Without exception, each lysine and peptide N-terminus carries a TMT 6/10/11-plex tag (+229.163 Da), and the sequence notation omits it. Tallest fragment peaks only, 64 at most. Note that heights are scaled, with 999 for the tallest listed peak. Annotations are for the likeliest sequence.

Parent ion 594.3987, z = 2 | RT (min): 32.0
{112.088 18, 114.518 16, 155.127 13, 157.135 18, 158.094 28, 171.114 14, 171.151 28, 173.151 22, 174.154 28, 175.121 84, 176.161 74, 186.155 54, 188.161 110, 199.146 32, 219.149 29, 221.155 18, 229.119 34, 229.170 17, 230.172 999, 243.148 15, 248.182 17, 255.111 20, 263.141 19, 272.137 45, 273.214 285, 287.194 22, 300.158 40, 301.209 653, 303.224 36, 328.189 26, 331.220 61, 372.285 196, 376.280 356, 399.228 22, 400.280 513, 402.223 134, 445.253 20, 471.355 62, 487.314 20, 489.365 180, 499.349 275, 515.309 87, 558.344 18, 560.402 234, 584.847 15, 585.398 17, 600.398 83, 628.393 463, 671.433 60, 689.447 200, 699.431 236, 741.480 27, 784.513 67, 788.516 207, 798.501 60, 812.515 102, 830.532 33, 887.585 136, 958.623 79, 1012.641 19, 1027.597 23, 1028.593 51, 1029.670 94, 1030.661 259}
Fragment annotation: 171.151 int VV-CO | 199.146 int VV | 229.119 int VE | 230.172 whole tag | 273.214 a1 | 300.158 int VEA | 301.209 b1 | 328.189 int VVE | 372.285 a2 | 376.280 y1 | 399.228 int VVEA | 400.280 b2 | 471.355 a3 | 489.365 y2 | 499.349 b3 | 560.402 y3 | 585.398 precursor-H2O 2+ | 600.398 a4 | 628.393 b4 | 671.433 y4-H2O | 689.447 y4 | 699.431 b5 | 788.516 y5 | 812.515 b6 | 887.585 y6
Shortlist:
#1 AVVEALK (prob. 0.99)
Modified residues: only the fixed ones
Elemental formula: C49[13C]8H100N10[15N]2O14
Calculated mass: 1186.7691 Da
Intensity explained: 75%
Bond coverage: 6 of 6
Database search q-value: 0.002

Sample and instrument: The protease here was trypsin. The fragmentation method was HCD.